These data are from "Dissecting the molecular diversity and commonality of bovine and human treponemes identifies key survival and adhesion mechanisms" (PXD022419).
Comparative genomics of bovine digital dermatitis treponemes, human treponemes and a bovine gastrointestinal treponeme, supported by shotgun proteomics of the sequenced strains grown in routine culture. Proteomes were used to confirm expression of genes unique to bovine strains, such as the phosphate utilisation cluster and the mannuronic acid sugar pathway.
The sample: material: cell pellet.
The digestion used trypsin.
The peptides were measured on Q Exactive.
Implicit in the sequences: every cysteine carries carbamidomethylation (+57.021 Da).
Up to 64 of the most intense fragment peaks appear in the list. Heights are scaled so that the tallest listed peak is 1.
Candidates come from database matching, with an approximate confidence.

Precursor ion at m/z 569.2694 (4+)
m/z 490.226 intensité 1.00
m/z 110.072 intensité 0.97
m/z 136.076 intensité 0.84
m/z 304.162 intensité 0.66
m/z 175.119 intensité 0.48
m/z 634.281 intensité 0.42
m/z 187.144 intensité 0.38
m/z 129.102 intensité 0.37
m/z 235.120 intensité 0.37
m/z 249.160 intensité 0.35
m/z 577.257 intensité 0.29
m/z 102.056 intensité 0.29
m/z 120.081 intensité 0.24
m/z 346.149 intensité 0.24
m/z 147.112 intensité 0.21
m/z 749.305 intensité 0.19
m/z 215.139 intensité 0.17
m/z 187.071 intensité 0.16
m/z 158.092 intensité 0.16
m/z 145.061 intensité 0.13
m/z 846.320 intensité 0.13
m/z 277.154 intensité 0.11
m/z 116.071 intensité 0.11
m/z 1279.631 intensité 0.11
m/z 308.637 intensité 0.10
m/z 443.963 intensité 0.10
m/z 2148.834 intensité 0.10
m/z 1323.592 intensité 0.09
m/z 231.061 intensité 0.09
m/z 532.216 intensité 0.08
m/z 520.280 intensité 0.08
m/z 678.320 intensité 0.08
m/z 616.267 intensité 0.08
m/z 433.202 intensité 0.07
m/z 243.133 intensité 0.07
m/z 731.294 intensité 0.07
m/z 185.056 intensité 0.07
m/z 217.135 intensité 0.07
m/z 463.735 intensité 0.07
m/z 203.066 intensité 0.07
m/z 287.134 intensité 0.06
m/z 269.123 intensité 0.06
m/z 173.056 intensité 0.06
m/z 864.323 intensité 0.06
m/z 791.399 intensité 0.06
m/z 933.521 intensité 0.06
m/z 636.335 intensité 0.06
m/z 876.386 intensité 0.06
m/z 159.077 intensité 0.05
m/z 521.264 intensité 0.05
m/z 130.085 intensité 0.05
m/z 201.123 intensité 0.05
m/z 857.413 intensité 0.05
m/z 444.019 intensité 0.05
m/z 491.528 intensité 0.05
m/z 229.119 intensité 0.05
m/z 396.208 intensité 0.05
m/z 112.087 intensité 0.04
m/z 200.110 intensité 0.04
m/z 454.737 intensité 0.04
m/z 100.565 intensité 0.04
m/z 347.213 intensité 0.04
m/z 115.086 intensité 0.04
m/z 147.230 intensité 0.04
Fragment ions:
175.119 y1 +R
304.162 y2 +E
433.202 y3 +E
490.226 y4 +G
577.257 y5 +S
634.281 y6 +G
749.305 y7 +D
864.323 y8 +D
235.120 b2 +HP
678.320 b6
791.399 b7 +L
396.208 b7++
158.092 y1-NH3
287.134 y2-NH3
616.267 y6-H2O
308.637 y6-H2O++
731.294 y7-H2O
846.320 y8-H2O
346.149 b3-H2O
532.216 b5-H2O
1279.631 b11-H2O
145.061 int. GS
159.077 int. AD-CO
173.056 int. DG
187.071 int. AD
187.144 int. TL-CO
201.123 int. LD-CO
203.066 int. DD-CO
215.139 int. TL
229.119 int. LD
231.061 int. DD
243.133 int. IE
249.160 int. LY-CO
277.154 int. LY
520.280 int. DKLY
102.056 immonium E
110.072 immonium H
112.087 immonium R-NH3
136.076 immonium Y
Plausible peptides: {"HPEADKLYIETLDDGSGEER": "almost certain, 99%"}
Mods: none; Formula: C96H148N26O38; Calculated monoisotopic mass: 2273.0448 Da; Mass error: +1.6 ppm; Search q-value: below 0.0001; Source protein: Methionine--tRNA ligase (metG, A0A0B7GWC0); Residues: 621-640; Neutral mass: 2273.048 Da